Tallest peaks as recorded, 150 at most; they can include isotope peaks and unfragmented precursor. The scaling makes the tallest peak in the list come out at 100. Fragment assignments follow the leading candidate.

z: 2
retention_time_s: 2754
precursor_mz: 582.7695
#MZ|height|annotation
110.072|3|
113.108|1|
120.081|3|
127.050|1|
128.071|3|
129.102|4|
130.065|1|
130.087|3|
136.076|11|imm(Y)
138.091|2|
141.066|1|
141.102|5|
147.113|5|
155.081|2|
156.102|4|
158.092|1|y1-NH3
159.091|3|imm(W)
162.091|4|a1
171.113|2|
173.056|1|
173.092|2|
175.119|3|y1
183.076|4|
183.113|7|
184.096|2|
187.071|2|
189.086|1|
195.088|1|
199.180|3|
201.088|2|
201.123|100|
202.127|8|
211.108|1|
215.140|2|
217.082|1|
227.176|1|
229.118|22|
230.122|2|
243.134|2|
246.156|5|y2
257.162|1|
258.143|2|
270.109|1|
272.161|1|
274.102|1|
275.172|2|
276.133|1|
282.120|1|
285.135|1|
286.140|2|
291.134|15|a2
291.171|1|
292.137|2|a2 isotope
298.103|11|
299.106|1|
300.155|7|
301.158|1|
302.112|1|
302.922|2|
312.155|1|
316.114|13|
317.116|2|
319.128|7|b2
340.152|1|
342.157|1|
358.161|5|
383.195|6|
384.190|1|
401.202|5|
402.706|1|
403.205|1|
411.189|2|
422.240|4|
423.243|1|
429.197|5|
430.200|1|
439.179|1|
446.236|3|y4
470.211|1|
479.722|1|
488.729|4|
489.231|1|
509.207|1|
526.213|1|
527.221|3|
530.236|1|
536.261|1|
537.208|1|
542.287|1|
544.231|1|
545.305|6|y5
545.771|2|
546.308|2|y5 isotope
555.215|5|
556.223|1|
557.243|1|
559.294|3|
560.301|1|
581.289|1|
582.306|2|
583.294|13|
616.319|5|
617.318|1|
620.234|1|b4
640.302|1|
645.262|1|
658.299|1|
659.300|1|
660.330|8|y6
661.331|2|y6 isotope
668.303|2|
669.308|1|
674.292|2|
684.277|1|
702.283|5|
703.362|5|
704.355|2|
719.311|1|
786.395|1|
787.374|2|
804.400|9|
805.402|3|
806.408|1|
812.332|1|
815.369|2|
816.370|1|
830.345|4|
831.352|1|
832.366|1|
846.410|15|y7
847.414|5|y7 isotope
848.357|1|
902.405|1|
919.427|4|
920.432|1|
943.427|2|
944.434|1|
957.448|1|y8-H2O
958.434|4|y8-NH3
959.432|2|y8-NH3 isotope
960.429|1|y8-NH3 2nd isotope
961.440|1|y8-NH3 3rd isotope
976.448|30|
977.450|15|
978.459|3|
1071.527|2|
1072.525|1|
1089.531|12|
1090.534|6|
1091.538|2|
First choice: [Delta:H(2)C(2)]-YEWDVAEAR
Estimated probability: 0.70
Other candidates: none close
Observed mass: 1163.524 Da

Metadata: Species of origin: Homo sapiens. Conditions of this sample: extract: 3-10 kDa ultrafiltration fraction. The digest was prepared with trypsin. The fragmentation method was HCD, and the measurements were made on Orbitrap Fusion Lumos.